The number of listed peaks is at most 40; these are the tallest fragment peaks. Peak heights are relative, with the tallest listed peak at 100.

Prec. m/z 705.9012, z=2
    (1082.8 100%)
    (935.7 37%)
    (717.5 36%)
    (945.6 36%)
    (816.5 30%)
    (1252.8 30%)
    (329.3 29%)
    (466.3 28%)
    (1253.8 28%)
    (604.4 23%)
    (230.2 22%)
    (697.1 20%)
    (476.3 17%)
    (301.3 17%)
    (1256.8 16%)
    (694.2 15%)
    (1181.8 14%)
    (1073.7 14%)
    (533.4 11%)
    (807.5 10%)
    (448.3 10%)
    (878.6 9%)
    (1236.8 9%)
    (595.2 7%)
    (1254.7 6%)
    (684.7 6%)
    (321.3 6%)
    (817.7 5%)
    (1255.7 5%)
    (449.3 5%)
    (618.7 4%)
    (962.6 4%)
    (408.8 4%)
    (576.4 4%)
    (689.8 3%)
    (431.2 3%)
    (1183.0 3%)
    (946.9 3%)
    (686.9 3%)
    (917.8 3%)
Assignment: [TMT6plex]-VFGALVEQYR, probability 99%
Molecular formula: C63[13C]4H104N15[15N]O17
Monoisotopic mass: 1409.7870 Da
Share of listed intensity explained: 74%
Bond coverage: 9 of 9
Source protein: ELMO domain-containing protein (PAPYR_2157, A0ABQ8UQX8)
Position in protein: 95-104
Taxon: Paratrimastix pyriformis
Neutral mass: 1409.788 Da
Assigned peaks:
    (1082.8 100%) (y9)
    (935.7 37%) (y8)
    (717.5 36%) (b5)
    (945.6 36%) (b7)
    (816.5 30%) (b6)
    (1252.8 30%) (unassigned)
    (329.3 29%) (b1)
    (466.3 28%) (y3)
    (1253.8 28%) (unassigned)
    (604.4 23%) (b4)
    (230.2 22%) (unassigned)
    (697.1 20%) (prec-H2O(2+))
    (476.3 17%) (b2)
    (301.3 17%) (a1)
    (1256.8 16%) (unassigned)
    (694.2 15%) (y5)
    (1181.8 14%) (unassigned)
    (1073.7 14%) (b8)
    (533.4 11%) (b3)
    (807.5 10%) (y6)
    (448.3 10%) (a2 or y3-H2O)
    (878.6 9%) (y7)
    (1236.8 9%) (b9)
    (595.2 7%) (y4)
    (1254.7 6%) (unassigned)
    (684.7 6%) (unassigned)
    (321.3 6%) (y2-NH3)
    (817.7 5%) (unassigned)
    (1255.7 5%) (unassigned)
    (449.3 5%) (unassigned)
    (618.7 4%) (unassigned)
    (962.6 4%) (unassigned)
    (408.8 4%) (unassigned)
    (576.4 4%) (a4)
    (689.8 3%) (unassigned)
    (431.2 3%) (unassigned)
    (1183.0 3%) (unassigned)
    (946.9 3%) (unassigned)
    (686.9 3%) (unassigned)
    (917.8 3%) (unassigned)

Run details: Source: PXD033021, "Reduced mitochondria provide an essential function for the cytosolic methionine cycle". The sample was prepared from Paratrimastix pyriformis. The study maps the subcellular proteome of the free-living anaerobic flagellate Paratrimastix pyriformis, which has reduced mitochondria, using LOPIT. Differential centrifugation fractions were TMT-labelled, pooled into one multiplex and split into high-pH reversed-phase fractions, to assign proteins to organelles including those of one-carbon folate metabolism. Cleaved with trypsin. Measured on Orbitrap Fusion (CID). Expect fragment mass errors of up to 0.5 m/z.